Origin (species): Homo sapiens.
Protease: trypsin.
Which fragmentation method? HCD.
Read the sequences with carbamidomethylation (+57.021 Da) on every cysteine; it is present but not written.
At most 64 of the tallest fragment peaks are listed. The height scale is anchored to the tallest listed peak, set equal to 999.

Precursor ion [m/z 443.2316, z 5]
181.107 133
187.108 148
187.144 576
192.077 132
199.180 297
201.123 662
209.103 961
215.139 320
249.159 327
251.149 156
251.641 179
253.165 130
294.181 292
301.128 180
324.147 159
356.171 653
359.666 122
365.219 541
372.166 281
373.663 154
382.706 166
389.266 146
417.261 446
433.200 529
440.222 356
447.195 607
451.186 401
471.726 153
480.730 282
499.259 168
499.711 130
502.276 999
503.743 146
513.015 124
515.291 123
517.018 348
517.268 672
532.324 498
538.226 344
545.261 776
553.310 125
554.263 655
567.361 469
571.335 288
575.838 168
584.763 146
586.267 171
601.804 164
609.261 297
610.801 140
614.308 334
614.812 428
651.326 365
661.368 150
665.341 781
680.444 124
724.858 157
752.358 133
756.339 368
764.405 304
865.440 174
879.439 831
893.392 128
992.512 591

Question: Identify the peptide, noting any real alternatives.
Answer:
1. FAHIDGDHLTLLN(+0.98)VYHAFK	0.99

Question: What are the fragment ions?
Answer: 181.107 = AH-CO internal | 187.144 = LT-CO internal | 209.103 = AH internal | 215.139 = LT internal | 251.149 = HI internal | 251.641 = y(4)++ | 294.181 = y(2)+ | 301.128 = YH internal | 356.171 = b(3)+ | 365.219 = y(3)+ | 372.166 = YHA internal | 382.706 = y(6)++ | 440.222 = y(7)++ | 447.195 = b(8)++ | 502.276 = y(4)+ | 503.743 = b(9)++ | 545.261 = b(10)-H2O++ | 553.310 = y(9)++ | 554.263 = b(10)++ | 601.804 = b(11)-H2O++ | 610.801 = b(11)++ | 665.341 = y(5)+ | 724.858 = b(13)++ | 756.339 = b(7)+ | 764.405 = y(6)+ | 879.439 = y(7)+ | 893.392 = b(8)+ | 992.512 = y(8)+